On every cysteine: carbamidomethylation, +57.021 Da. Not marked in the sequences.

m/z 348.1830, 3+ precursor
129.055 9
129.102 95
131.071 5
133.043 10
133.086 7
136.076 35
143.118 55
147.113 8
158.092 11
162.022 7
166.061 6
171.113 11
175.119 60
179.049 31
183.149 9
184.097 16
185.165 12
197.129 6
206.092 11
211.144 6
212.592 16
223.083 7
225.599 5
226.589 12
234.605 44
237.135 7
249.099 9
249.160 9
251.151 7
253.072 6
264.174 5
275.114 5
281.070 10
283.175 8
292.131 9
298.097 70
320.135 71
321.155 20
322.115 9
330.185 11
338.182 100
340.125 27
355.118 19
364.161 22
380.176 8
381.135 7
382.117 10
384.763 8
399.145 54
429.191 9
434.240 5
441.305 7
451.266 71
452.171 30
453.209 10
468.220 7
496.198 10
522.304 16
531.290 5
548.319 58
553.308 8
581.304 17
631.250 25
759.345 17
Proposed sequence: AVLKSDHLC (confidence 0.90)
Calculated mass: 1041.5277 Da
Precursor error: -0.5 ppm
Matched intensity: 14%
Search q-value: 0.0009
Protein match: Deleted in azoospermia-like (Dazl, Q64368)
Organism: Mus musculus
Observed mass: 1041.527 Da
Identified fragments:
- 179.049: y1+
- 292.131: y2+
- 429.191: y3+
- 631.250: y5+
- 759.345: y6+
- 380.176: y6++
- 171.113: b2+
- 143.118: a2+
- 133.043: imm C(cam)
Probable co-eluting peptide: CHTPPLYR/3 at m/z 348.51, with y1+ 175.119, b2+ 298.097, y2+ 338.182, b3+ 399.145, y3+ 451.266, b4+ 496.198, y4+ 548.319

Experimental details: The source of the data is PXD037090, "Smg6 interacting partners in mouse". The sample material stems from Mus musculus. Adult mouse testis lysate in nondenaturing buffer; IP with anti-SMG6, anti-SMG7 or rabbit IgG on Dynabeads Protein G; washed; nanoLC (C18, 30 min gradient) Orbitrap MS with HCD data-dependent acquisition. Recorded for this sample: material: testis lysate; treatment: immunoprecipitation with anti-SMG7. Proteolysis: trypsin. The measurements used LTQ Orbitrap Elite as the mass spectrometer and HCD for fragmentation.